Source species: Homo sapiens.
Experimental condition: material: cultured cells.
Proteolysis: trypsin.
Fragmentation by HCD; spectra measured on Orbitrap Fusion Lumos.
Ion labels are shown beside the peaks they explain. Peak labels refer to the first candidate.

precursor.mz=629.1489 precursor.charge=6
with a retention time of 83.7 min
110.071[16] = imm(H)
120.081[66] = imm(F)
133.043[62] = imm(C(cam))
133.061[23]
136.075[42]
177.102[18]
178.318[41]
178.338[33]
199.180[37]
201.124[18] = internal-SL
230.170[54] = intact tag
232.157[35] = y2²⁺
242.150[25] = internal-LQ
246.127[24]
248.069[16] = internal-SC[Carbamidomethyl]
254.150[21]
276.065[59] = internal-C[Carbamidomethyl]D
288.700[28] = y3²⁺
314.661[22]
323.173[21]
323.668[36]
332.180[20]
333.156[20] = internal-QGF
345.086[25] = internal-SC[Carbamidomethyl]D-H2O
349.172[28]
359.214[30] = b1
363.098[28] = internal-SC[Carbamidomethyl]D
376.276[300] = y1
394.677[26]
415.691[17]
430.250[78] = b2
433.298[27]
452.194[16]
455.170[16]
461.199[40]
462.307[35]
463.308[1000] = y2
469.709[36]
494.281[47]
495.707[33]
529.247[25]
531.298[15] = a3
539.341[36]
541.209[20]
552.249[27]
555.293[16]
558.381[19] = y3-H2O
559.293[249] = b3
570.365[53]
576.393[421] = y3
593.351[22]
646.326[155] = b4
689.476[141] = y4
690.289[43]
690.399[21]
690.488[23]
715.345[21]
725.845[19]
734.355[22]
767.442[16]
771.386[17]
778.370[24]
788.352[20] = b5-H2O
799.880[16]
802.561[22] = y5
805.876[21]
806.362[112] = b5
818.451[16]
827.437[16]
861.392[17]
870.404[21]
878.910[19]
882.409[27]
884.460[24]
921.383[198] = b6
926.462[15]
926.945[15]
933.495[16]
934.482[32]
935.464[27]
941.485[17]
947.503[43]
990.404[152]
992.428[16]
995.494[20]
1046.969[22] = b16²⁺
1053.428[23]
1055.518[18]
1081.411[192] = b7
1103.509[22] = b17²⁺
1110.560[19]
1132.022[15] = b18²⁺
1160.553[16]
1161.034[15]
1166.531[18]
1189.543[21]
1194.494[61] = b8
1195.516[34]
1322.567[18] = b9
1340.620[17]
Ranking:
#1 [TMT6plex]-EAESC[Carbamidomethyl]DC[Carbamidomethyl]LQGFQLTHSLGGGTGSGMGTLLISK[TMT6plex] [likely]
#2 [TMT6plex]-EAESC[Carbamidomethyl]DC[Carbamidomethyl]LQGFQLTHSLGGGTGSGMGTLLLSK[TMT6plex] [unlikely]